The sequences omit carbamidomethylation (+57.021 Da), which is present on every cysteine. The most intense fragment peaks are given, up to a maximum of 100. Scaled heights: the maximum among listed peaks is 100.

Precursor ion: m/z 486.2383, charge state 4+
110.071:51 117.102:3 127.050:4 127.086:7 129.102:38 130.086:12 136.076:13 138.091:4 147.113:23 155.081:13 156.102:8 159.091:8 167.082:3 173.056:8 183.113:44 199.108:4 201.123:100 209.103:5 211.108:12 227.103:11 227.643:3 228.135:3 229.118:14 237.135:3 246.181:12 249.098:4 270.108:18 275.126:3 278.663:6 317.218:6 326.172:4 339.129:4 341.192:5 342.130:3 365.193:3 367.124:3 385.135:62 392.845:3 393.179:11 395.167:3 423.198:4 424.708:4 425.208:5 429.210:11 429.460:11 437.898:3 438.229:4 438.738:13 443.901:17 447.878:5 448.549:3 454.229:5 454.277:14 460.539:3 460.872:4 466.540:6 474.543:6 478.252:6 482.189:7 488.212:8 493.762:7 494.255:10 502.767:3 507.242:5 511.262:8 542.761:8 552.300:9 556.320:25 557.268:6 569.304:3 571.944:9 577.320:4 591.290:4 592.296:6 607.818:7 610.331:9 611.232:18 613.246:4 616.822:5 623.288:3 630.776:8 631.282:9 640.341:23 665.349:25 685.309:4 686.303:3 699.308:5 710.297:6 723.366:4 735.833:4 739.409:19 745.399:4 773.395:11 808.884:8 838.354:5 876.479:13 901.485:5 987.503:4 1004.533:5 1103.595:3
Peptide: EVPGDDPEVQHVADHAVK - firm, 99%
Formula: C83H128N24O30; Intensity explained: 67%; Order taken from the database: E1-V2, G4-D6
Fragment annotation:
  147.11 y1
  246.18 y2
  317.22 y3
  454.28 y4
  227.64 y4++
  569.30 y5
  640.34 y6
  739.41 y7
  438.74 y8++
  1004.53 y9
  502.77 y9++
  1103.60 y10
  552.30 y10++
  616.82 y11++
  665.35 y12++
  443.90 y12+++
  808.88 y15++
  571.94 y16+++
  429.21 y16++++
  229.12 b2
  326.17 b3
  613.25 b6
  710.30 b7
  129.10 y1-H2O
  130.09 y1-NH3
  987.50 y9-NH3
  493.76 y9-H2O++
  494.26 y9-NH3++
  607.82 y11-H2O++
  211.11 b2-H2O
  735.83 b14-H2O++
  201.12 a2
  127.09 PG-CO internal
  155.08 PG internal
  173.06 GD internal
  199.11 PE-CO internal
  209.10 HA internal
  227.10 PE internal
  228.14 VQ internal
  237.14 HV internal
  270.11 PGD internal
  342.13 DPE internal
  365.19 VQH internal
  385.14 PGDD internal
  395.17 ADHA internal
  423.20 HVAD internal
  454.23 PEVQ internal
  482.19 PGDDP internal
  591.29 PEVQH internal
  611.23 PGDDPE internal
  110.07 immonium H
  429.46 y16++++ M+1

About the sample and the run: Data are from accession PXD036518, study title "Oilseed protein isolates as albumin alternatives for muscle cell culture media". Proteolytic enzyme: trypsin. The spectra come from Orbitrap Exploris 480, and fragmentation was by HCD.